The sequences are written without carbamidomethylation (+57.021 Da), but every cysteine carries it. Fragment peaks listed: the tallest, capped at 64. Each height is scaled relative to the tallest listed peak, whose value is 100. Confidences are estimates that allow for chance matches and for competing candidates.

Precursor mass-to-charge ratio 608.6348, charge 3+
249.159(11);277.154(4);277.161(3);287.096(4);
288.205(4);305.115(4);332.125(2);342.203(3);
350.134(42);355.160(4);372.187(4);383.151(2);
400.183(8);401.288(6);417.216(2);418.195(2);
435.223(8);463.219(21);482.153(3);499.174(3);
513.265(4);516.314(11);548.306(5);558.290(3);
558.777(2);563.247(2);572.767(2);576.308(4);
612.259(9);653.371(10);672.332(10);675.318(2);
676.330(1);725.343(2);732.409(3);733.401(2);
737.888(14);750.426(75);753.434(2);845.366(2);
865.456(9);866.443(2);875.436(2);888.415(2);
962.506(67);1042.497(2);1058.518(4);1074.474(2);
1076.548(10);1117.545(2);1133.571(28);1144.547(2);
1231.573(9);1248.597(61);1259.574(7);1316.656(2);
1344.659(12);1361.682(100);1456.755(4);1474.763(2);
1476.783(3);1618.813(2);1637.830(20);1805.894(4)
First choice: GEYIIDGNPDPHDILR
How sure: 0.99
Precursor error: -1.3 ppm | Bond coverage: 13 of 15 | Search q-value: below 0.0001 | Organism: Caulobacter vibrioides | Order not fixed by the main ion series: G1-E2, L15-R16
Peaks accounted for: 288.205 y2 | 401.288 y3 | 516.314 y4 | 653.371 y5 | 750.426 y6 | 865.456 y7 | 962.506 y8 | 1076.548 y9 | 1133.571 y10 | 1248.597 y11 | 1361.682 y12 | 1474.763 y13 | 737.888 y13++ | 1637.830 y14 | 350.134 b3 | 463.219 b4 | 576.308 b5 | 1074.474 b10 | 732.409 y6-H2O | 733.401 y6-NH3 | 558.777 y10-NH3++ | 1231.573 y11-NH3 | 1344.659 y12-NH3 | 1456.755 y13-H2O | 332.125 b3-H2O | 558.290 b5-H2O | 845.366 b8-NH3 | 435.223 a4 | 548.306 a5 | 249.159 int YI-CO | 277.154 int YI | 287.096 int DGN | 342.203 int IID | 400.183 int IDGN

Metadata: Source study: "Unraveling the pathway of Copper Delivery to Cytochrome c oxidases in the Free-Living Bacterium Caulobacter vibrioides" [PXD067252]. Sample from Caulobacter vibrioides NA1000. Proteins were cut into peptides with trypsin. MS instrument: timsTOF Pro.